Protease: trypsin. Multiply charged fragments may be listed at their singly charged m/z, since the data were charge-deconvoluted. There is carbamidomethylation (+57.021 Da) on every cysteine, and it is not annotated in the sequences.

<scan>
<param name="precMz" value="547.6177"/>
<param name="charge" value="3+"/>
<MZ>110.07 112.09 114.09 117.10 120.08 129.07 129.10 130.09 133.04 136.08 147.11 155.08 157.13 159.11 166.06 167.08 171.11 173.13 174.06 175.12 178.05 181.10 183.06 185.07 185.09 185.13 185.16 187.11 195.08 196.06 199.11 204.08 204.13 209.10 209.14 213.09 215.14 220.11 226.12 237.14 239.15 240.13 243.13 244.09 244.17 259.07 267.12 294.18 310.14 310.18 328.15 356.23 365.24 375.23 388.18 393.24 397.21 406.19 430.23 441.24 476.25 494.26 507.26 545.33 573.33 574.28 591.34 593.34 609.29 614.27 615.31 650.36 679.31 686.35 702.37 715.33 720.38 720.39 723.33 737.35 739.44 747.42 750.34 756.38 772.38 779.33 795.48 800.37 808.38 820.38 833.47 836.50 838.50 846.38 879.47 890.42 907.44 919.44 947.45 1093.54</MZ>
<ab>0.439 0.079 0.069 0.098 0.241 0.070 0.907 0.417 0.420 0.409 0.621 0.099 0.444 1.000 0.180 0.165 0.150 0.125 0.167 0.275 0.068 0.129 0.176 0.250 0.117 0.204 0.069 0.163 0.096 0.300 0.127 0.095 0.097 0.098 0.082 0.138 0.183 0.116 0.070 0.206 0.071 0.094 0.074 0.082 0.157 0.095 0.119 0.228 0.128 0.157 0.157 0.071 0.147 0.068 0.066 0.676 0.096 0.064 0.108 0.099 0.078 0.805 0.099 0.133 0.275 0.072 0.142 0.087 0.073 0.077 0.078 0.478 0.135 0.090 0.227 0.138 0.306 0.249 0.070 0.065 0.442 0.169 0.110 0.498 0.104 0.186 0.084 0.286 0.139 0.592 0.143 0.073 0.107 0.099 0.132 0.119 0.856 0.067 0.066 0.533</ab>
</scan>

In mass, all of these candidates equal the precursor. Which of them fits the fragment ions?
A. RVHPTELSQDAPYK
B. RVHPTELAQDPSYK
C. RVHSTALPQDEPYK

Answer: B

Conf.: secure, 99%
What each peak is: 129.10 y1-18 | 494.26 y4 | 393.24 b3 | 147.11 y1 | 110.07 immonium H | 130.09 y1-17 | 136.08 immonium Y | 720.38 b6 | 573.33 b5-18 | 120.08 b2-17(2+) | 702.37 b6-18 | 237.14 b4-17(2+) | 310.18 y2 | 328.15 int. PTE | 365.24 a3 | 833.47 b7 | 591.34 b5 | 808.38 y7 | 310.14 int. PTE-18 | 199.11 y3(2+) | 441.24 int. PTEL | 397.21 y3 | 112.09 immonium R-17 | 476.25 y4-18 | 609.29 y5 | 239.15 b2-17 | 375.23 b3-18 | 737.35 y6